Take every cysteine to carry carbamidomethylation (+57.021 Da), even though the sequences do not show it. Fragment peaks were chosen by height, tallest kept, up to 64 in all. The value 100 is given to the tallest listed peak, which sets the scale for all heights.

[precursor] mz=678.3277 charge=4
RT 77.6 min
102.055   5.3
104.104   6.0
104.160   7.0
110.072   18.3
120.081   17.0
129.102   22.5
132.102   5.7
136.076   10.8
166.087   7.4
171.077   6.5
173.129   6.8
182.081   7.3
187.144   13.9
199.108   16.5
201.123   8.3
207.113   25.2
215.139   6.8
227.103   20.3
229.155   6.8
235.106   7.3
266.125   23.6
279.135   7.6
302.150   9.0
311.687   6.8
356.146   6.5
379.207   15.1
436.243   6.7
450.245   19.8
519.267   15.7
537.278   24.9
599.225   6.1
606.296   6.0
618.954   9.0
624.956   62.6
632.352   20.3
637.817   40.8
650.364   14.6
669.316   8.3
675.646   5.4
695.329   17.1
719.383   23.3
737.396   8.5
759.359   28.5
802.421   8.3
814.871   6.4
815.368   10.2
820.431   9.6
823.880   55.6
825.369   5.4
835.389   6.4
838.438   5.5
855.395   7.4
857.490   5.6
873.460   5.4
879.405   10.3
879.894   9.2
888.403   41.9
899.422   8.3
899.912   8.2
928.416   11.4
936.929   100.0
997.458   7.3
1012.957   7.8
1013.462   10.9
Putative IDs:
1. GAHLASISTPEEQDFINNRYREY [firm, 99%]
Mass error: +1.2 ppm
Share of listed intensity explained: 73%
Protein's organism: Homo sapiens
Precursor neutral mass: 2709.282 Da
Order not shown by the fragments: G1-H3, F15-E22
Annotated peaks: [(936.929, "y(14)++"), (624.956, "y(14)+++"), (823.880, "y(12)++"), (888.403, "y(13)++"), (637.817, "y(9)++"), (759.359, "y(11)++"), (537.278, "b(6)+"), (266.125, "b(3)+"), (719.383, "b(8)-H2O+"), (632.352, "b(7)-H2O+"), (227.103, "internal PE"), (450.245, "b(5)+"), (110.072, "imm. H"), (695.329, "y(10)++"), (120.081, "imm. F"), (199.108, "internal TP"), (519.267, "b(6)-H2O+"), (379.207, "b(4)+"), (650.364, "b(7)+"), (928.416, "y(14)-NH3++"), (136.076, "imm. Y"), (879.405, "y(13)-H2O++"), (815.368, "y(12)-NH3++"), (820.431, "b(9)-H2O+"), (879.894, "y(13)-NH3++"), (737.396, "b(8)+"), (201.123, "internal SI"), (182.081, "y(1)+"), (173.129, "internal SI-CO"), (356.146, "internal PEE"), (814.871, "y(12)-H2O++"), (838.438, "b(9)+"), (102.055, "imm. E")]

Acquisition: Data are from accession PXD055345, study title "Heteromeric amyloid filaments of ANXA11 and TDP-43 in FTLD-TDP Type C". The sample material stems from Homo sapiens. Sample details: material: prefrontal cortex, sarkosyl-insoluble filament extract; clinical group: FTLD-TDP type C; extract: sarkosyl-insoluble, chymotrypsin digest; fraction: 3. Protein cleavage by chymotrypsin. Recorded with HCD fragmentation (instrument: Q Exactive Plus).